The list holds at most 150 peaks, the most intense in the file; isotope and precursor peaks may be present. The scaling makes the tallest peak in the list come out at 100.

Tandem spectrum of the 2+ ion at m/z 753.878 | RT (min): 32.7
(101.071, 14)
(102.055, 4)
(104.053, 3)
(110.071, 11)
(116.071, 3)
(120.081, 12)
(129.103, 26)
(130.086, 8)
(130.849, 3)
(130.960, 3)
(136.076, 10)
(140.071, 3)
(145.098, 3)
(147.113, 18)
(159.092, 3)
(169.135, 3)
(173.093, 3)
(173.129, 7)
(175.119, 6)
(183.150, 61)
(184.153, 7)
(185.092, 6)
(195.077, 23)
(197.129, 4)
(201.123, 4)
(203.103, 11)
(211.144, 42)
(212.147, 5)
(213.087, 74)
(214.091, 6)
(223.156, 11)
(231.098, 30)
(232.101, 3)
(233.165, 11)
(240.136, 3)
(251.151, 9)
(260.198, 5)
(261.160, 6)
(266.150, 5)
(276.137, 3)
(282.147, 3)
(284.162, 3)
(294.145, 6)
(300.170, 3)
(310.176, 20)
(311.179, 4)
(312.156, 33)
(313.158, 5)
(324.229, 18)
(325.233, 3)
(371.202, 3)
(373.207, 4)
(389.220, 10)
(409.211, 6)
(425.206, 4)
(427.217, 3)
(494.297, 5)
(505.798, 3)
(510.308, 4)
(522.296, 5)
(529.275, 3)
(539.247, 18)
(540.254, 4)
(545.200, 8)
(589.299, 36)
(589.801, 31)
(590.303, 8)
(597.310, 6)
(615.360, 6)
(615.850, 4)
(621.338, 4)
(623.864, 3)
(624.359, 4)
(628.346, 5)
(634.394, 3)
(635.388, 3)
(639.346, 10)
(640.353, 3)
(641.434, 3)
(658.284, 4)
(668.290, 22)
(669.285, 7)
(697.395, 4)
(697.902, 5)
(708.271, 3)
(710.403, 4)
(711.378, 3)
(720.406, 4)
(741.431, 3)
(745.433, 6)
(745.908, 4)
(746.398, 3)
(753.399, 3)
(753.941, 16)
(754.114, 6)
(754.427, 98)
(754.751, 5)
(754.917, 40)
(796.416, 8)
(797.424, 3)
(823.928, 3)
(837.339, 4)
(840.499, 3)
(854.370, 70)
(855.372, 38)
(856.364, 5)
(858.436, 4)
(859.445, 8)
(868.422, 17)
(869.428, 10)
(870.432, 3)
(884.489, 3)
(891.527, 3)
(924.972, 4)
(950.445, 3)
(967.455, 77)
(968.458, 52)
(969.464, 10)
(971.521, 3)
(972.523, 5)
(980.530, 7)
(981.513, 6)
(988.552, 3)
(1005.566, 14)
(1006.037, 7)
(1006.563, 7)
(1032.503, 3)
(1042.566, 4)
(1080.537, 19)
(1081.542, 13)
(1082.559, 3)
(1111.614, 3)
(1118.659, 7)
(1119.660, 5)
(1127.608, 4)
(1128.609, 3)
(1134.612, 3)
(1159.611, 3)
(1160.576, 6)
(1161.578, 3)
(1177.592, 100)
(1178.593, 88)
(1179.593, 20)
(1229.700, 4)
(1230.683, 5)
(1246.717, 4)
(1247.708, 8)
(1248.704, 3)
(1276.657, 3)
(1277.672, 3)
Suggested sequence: ETVPIIWENDYK
Estimated probability: 0.99
Chemical formula: C70H103N15O22; Calculated mass: 1505.7402 Da; Matched intensity: 62%; Backbone bonds with an ion: 10 of 11; Protein match: Uncharacterized protein (MMP0432, Q6M040); Species: Methanococcus maripaludis; Measured neutral mass: 1505.741 Da; Stretches of unproven order: E1-T2
Explained peaks: y(9) at 1177.592 | y(9) M+1 at 1178.593 | y(7) at 967.455 | b(2)-H2O at 213.087 | y(6) at 854.370 | PI-CO internal at 183.150 | y(7) M+1 at 968.458 | PI internal at 211.144 | y(6) M+1 at 855.372 | y(9) 2+ at 589.299 | b(3)-H2O at 312.156 | y(9) 2+ M+1 at 589.801 | b(2) at 231.098 | y(1)-H2O at 129.103 | y(5) at 668.290 | y(9) M+2 at 1179.593 | y(2) at 310.176 | y(8) at 1080.537 | PII internal at 324.229 | y(1) at 147.113 | y(4) at 539.247 | y(8) M+1 at 1081.542 | a(2) at 203.103 | imm Y at 136.076 | y(7) M+2 at 969.464 | WEND internal at 545.200 | y(9) 2+ M+2 at 590.303 | y(1)-NH3 at 130.086 | PI-CO internal M+1 at 184.153 | TV-CO internal at 173.129 | b(2)-H2O M+1 at 214.091 | b(4)-H2O at 409.211 | b(3)-H2O M+1 at 313.158 | PI internal M+1 at 212.147 | b(5)-H2O at 522.296 | PIIW internal at 510.308 | TV internal at 201.123 | y(2) M+1 at 311.179 | y(6)-NH3 at 837.339 | VP internal at 197.129 | y(3) at 425.206 | a(1) at 102.055 | y(4) M+1 at 540.254 | b(9) at 1082.559 | PII internal M+1 at 325.233 | IW internal at 300.170 | imm W at 159.092 | b(2) M+1 at 232.101 | PIIWEN internal at 753.399 | y(10) at 1276.657 | VP-CO internal at 169.135 | b(4) at 427.217
Apparently also in the isolation window: LFQLNEKFNLIK/2 at m/z 753.94, with y(2) at 260.198 | b(2) at 261.160 | b(3) at 389.220 | y(5) at 634.394 | y(7) at 891.527 | y(9) at 1118.659 | y(10) at 1246.717

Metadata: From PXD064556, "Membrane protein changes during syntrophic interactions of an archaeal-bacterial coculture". The study's record names Nitratidesulfovibrio vulgaris str. Hildenborough and Methanococcus maripaludis S2. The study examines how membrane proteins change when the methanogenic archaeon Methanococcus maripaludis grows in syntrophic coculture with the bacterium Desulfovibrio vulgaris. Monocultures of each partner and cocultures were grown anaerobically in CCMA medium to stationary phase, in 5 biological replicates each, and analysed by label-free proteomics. Proteins were digested with trypsin. Mass spectrometer Orbitrap Exploris 480, fragmentation HCD.